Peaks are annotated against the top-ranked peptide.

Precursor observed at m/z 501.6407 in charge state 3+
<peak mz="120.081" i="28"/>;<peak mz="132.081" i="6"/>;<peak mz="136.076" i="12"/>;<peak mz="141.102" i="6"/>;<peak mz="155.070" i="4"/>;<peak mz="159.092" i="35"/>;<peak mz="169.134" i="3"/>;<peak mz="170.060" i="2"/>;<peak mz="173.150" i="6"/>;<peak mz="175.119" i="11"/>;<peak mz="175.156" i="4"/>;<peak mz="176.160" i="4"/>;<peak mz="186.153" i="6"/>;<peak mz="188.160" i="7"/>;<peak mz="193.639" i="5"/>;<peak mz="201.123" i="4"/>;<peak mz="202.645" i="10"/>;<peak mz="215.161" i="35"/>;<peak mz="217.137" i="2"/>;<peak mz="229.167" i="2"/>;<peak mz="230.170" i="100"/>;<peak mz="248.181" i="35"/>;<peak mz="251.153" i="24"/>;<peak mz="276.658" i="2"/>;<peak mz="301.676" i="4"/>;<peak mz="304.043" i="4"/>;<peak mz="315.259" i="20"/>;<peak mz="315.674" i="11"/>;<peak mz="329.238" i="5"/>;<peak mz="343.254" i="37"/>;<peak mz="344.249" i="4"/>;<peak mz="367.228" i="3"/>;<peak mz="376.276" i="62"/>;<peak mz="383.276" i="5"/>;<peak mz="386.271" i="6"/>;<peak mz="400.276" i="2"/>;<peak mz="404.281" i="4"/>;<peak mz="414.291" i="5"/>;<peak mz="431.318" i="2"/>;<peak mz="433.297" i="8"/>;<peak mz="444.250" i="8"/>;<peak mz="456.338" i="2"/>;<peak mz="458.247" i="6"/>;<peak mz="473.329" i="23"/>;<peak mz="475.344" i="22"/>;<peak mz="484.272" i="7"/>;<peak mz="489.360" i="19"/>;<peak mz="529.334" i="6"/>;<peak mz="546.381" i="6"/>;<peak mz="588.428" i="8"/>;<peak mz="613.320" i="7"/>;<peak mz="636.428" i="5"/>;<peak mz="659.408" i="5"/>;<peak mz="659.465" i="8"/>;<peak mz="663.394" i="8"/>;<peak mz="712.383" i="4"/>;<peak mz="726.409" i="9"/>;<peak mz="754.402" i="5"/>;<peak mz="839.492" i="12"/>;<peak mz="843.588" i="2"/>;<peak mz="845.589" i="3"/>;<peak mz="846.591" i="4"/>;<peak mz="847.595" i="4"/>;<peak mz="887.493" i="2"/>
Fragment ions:
* 159.092 = immonium W
* 193.639 = b1^2
* 230.170 = intact tag
* 251.153 = b2^2
* 315.674 = b3^2
* 376.276 = y1
* 386.271 = b1
* 458.247 = b5^2
* 475.344 = y2
* 484.272 = b2-17
* 588.428 = y3
* 613.320 = b3-17
* 712.383 = b4-17
Leading candidate: (tmt)-RN(deam)EVWLVK(tmt) (prob. 99%)
Formula: C64[13C]8H117N15[15N]2O17; Intensity explained: 41%; Bonds covered: 6 of 7; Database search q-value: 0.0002; Protein's organism: Mus musculus; Measured neutral mass: 1501.900 Da; Residues whose order the peaks leave open: V4-W5

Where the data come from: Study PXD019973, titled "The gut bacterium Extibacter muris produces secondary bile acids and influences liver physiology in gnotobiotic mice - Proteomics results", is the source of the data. The sample under study is from Mus musculus. The sample: material: liver. Proteins were proteolysed with trypsin. Data were collected on Q Exactive HF.